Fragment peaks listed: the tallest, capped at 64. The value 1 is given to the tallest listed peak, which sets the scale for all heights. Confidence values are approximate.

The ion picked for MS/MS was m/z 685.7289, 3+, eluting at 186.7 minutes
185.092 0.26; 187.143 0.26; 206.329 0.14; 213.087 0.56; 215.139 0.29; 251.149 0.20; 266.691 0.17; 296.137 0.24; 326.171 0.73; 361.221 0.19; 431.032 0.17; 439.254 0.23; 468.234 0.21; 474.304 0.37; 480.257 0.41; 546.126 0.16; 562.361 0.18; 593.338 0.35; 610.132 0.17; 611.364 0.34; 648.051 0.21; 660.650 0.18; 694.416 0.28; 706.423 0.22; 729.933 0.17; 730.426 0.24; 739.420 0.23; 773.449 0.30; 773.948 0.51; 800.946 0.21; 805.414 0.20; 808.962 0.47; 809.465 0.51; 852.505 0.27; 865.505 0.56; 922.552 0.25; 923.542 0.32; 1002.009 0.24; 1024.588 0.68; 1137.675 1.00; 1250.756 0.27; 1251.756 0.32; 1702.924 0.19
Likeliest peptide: DPILASAHIITALQHLVSR
Posterior probability: 99%
Lower-ranked matches: none
PTMs: none; Elemental formula: C92H155N27O26; Precursor mass error: +0.6 ppm; Explained intensity: 75%; Bond coverage: 15 of 18; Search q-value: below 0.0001; Taxon: Chlorobaculum tepidum; Measured neutral mass: 2054.165 Da
Labelled peaks:
* 1137.675 = y10
* 326.171 = b3
* 1024.588 = y9
* 213.087 = b2
* 865.505 = y16(2+)
* 809.465 = y15(2+)+i
* 773.948 = y14(2+)+i
* 808.962 = y15(2+)
* 474.304 = y4
* 593.338 = b12-H2O(2+)
* 611.364 = y5
* 1251.756 = y11+i
* 923.542 = y8
* 773.449 = y14(2+)
* 215.139 = int. IT
* 694.416 = y12(2+)
* 1250.756 = y11
* 852.505 = y7
* 187.143 = int. IT-CO
* 185.092 = a2
* 296.137 = int. SAH
* 439.254 = b4
* 739.420 = y6
* 251.149 = int. HI
* 805.414 = b8
* 361.221 = y3
* 729.933 = y13(2+)

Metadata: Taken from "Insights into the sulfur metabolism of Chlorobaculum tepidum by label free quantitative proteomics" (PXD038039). Sample organism: Chlorobaculum tepidum TLS. Sample conditions: material: whole cell lysate; time: 40 hours post incubation. Cleaved with trypsin. The peptide ions were fragmented by HCD.